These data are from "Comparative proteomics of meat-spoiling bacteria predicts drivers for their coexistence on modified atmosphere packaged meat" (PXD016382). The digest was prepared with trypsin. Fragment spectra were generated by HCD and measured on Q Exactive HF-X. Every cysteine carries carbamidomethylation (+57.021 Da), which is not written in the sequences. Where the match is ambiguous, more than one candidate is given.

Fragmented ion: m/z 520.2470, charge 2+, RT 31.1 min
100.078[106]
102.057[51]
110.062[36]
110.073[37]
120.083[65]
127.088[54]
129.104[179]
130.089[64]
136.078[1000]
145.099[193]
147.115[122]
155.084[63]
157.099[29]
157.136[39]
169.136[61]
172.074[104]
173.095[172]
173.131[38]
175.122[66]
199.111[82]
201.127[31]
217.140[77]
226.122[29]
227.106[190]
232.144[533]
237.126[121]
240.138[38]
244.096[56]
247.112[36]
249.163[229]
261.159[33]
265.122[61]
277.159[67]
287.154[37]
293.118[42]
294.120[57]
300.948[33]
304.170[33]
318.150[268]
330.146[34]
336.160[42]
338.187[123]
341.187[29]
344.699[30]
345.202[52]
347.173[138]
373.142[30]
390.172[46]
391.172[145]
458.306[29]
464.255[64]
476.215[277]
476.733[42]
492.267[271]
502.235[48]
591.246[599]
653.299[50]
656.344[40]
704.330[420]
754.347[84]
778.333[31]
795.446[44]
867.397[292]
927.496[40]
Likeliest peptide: ATYLDEN[+0.9840]GR
Reliability: almost certain
Formula: C43H66N12O18
Precursor mass error: +17.0 ppm
Explained intensity: 62%
Backbone bonds with an ion: 7 of 8
Species: Brochothrix thermosphacta
Observed mass: 1038.479 Da
Residues whose order the peaks leave open: A1-T2
Matched peaks:
100.078[106] unassigned
102.057[51] immonium E
110.062[36] unassigned
110.073[37] unassigned
120.083[65] unassigned
127.088[54] unassigned
129.104[179] unassigned
130.089[64] unassigned
136.078[1000] immonium Y
145.099[193] a2
147.115[122] unassigned
155.084[63] b2-H2O
157.099[29] unassigned
157.136[39] unassigned
169.136[61] unassigned
172.074[104] unassigned
173.095[172] b2
173.131[38] unassigned
175.122[66] y1
199.111[82] unassigned
201.127[31] unassigned
217.140[77] unassigned
226.122[29] unassigned
227.106[190] unassigned
232.144[533] y2
237.126[121] TY-CO internal
240.138[38] unassigned
244.096[56] unassigned
247.112[36] TY-H2O internal
249.163[229] YL-CO internal
261.159[33] unassigned
265.122[61] TY internal
277.159[67] YL internal
287.154[37] unassigned
293.118[42] unassigned
294.120[57] unassigned
300.948[33] unassigned
304.170[33] unassigned
318.150[268] b3-H2O
330.146[34] y3-NH3
336.160[42] b3
338.187[123] unassigned
341.187[29] unassigned
344.699[30] unassigned
345.202[52] unassigned
347.173[138] y3
373.142[30] unassigned
390.172[46] unassigned
391.172[145] unassigned
458.306[29] unassigned
464.255[64] unassigned
476.215[277] y4
476.733[42] unassigned
492.267[271] unassigned
502.235[48] unassigned
591.246[599] y5
653.299[50] unassigned
656.344[40] unassigned
704.330[420] y6
754.347[84] unassigned
778.333[31] unassigned
795.446[44] unassigned
867.397[292] y7
927.496[40] unassigned